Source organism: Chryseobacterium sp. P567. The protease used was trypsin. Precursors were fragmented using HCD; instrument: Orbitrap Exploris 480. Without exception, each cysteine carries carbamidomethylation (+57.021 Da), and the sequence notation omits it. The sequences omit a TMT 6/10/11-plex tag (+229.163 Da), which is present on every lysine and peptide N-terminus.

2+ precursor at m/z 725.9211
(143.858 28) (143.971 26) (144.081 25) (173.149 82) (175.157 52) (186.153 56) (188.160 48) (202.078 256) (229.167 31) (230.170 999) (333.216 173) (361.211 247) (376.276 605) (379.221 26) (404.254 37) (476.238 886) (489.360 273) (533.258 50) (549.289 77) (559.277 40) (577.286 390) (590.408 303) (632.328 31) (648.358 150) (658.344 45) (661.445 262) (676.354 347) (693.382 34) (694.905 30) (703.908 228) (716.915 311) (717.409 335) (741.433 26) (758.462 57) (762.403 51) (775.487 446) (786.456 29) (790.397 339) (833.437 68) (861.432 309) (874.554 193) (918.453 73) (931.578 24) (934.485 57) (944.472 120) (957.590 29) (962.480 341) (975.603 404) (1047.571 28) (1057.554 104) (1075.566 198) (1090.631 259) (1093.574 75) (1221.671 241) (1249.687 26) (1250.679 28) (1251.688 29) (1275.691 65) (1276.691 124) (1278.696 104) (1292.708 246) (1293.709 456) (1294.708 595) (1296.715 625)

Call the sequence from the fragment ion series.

Converting the precursor at m/z 725.9211 (2+) to neutral mass gives 1449.828 Da.

From a start of water plus a proton (19.018), the y ions read from the C-terminal end:
y1 376.276: +357.258 = K(+229.16)
y2 489.360: +113.084 = L/I
y3 590.408: +101.048 = T
y4 661.445: +71.037 = A
y5 775.487: +114.042 = N
y6 874.554: +99.067 = V
y7 975.603: +101.049 = T
y8 1090.631: +115.028 = D
The gap from the last y ion to the whole peptide (MH+) is 360.20, which corresponds to M with the terminal +229.16

b series, read from the N-terminus, starting from a proton (1.007):
b1 361.211: +360.204 = M with the terminal +229.16
b2 476.238: +115.027 = D
b3 577.286: +101.048 = T
b4 676.354: +99.068 = V
b5 790.397: +114.043 = N
b6 861.432: +71.035 = A
b7 962.480: +101.048 = T
b8 1075.566: +113.086 = L/I
From the last b ion up to MH+ less water: 357.26 = K(+229.16)

The peptide assignment is MDTVNATLK, for which the calculated mass is 1449.827 Da. The ladders do not distinguish L from I.

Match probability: 99%
Matched peaks:
| m/z | ion |
|---|---|
| 230.170 | intact tag |
| 333.216 | a1 |
| 361.211 | b1 |
| 376.276 | y1 |
| 476.238 | b2 |
| 489.360 | y2 |
| 549.289 | a3 |
| 559.277 | b3-H2O |
| 577.286 | b3 |
| 590.408 | y3 |
| 648.358 | a4 |
| 658.344 | b4-H2O |
| 661.445 | y4 |
| 676.354 | b4 |
| 716.915 | p-H2O(2+) |
| 717.409 | p-NH3(2+) |
| 758.462 | y5-NH3 |
| 762.403 | a5 |
| 775.487 | y5 |
| 790.397 | b5 |
| 833.437 | a6 |
| 861.432 | b6 |
| 874.554 | y6 |
| 934.485 | a7 |
| 944.472 | b7-H2O |
| 957.590 | y7-H2O |
| 962.480 | b7 |
| 975.603 | y7 |
| 1047.571 | a8 |
| 1057.554 | b8-H2O |
| 1075.566 | b8 |
| 1090.631 | y8 |